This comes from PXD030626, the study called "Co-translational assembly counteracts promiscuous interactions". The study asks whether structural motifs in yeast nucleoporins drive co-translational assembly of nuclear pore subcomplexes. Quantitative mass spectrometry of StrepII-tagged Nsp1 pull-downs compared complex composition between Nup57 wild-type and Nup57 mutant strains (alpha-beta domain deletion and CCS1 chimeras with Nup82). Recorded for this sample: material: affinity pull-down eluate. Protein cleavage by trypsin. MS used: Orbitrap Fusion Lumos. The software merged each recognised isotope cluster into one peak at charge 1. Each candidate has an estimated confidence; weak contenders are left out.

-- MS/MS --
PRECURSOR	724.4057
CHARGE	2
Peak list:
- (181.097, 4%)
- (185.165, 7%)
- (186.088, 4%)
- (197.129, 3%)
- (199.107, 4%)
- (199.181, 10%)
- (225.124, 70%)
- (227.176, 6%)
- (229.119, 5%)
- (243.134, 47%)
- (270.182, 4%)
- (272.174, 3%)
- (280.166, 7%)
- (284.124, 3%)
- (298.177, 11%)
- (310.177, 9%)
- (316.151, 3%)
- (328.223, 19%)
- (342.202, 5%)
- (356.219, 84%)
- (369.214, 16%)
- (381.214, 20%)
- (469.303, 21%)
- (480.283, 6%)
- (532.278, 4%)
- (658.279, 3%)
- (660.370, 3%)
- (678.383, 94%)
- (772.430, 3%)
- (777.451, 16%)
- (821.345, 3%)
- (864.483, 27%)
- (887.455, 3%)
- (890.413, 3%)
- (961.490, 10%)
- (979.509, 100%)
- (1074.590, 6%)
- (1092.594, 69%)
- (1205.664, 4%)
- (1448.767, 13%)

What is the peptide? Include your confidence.
(+42.01)-SLLIDSVPTVAYK
P(correct): 99%
Alternatives: -

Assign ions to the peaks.
y9 979.509; y6 678.383; b3 356.219; b2-H2O 225.124; y10 1092.594; b2 243.134; y8 864.483; b4 469.303; y3 381.214; a3 328.223; y7 777.451; int. PTVA 369.214; int. VPT 298.177; int. LL-CO 199.181; y2 310.177; int. VPT-H2O 280.166; y10-H2O 1074.590; y4 480.283; int. LL 227.176; int. LID 342.202; int. ID 229.119; int. PTVAY 532.278; int. PT 199.107; int. PT-H2O 181.097; int. VP 197.129; y6-H2O 660.370; int. IDS 316.151

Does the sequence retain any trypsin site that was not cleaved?
The peptide contains none.

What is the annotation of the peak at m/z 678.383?
The annotation at m/z 678.383 is y6, which stands for the last 6 residues (PTVAYK), charge 1+.

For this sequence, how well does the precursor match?
We calculate m/z 724.4058, so the error is -0.1 ppm.